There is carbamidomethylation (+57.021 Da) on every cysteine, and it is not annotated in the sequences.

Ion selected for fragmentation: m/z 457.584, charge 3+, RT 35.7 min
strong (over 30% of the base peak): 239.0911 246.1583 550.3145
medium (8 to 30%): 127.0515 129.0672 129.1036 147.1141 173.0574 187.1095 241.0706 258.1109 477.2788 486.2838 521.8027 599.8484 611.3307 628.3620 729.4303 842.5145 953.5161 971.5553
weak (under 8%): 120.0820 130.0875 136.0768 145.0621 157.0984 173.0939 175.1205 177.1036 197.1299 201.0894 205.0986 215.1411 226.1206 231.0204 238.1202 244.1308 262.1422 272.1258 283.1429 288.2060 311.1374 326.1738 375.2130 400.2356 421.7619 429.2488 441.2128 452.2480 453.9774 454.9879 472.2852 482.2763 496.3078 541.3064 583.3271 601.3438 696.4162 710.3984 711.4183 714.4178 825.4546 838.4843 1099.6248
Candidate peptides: {"GDVGAELTRPLDK": "99%"}
Modified residues: none; Elemental formula: C58H99N17O21; Calculated monoisotopic mass: 1369.7201 Da; Residues whose order the peaks leave open: G1-D2, T8-R9, P10-L11
Explained peaks:
int GA 129.0672
y1-18 129.1036
y1-17 130.0875
a2 145.0621
y1 147.1141
int VG 157.0984
b2 173.0574
int AE-28 173.0939
int LT-18 197.1299
int AE 201.0894
int LT 215.1411
a3 244.1308
int GAE 258.1109
y2 262.1422
b3 272.1258
b4-18 311.1374
int PLD 326.1738
y11^3 400.2356
y7^2 421.7619
y4 472.2852
y8-18^2 477.2788
int RPLD 482.2763
y8^2 486.2838
y9^2 521.8027
y10-18^2 541.3064
y10^2 550.3145
y11^2 599.8484
y6-18 711.4183
y6 729.4303
y7 842.5145
y8 971.5553
y10 1099.6248

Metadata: Origin (species): Homo sapiens. Note that fragmentation was by HCD.